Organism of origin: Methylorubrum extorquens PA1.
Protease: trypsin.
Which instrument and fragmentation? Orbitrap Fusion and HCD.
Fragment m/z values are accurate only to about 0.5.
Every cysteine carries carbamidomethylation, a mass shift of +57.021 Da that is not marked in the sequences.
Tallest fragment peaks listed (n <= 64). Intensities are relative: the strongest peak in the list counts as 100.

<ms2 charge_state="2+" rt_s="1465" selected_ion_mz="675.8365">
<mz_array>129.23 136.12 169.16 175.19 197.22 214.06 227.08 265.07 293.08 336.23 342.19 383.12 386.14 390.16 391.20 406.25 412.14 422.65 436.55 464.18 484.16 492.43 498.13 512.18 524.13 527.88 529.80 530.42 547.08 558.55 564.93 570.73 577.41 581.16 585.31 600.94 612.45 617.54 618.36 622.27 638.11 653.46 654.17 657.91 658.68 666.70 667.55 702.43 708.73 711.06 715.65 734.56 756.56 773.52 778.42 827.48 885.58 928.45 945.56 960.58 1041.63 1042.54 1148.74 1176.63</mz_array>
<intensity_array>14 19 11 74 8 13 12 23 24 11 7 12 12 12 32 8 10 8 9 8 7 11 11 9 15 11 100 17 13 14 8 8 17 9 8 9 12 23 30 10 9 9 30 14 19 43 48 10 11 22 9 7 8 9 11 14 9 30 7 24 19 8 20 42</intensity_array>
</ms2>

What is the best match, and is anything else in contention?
{"YELTARPESER": 0.99}

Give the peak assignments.
175.19 y1, 293.08 b2, 391.20 y3, 406.25 b3, 529.80 y9++, 585.31 y10-H2O++, 666.70 precursor-H2O++, 734.56 b6, 756.56 y6-NH3, 773.52 y6, 827.48 y7-NH3, 945.56 y8, 960.58 b8, 1041.63 y9-NH3, 1042.54 y9-NH3 M+1, 1176.63 b10

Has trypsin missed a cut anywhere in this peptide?
No.

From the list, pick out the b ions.
b2, b3, b6, b8 and b10.

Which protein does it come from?
Glutathione S-transferase (KEC54_18945, A0AAX3WCE3), residues 112 to 122 (not unique: other genes encoding it, 1).

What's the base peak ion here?
The peak at m/z 529.80 belongs to y9++, i.e. the last 9 residues (LTARPESER), charge 2+.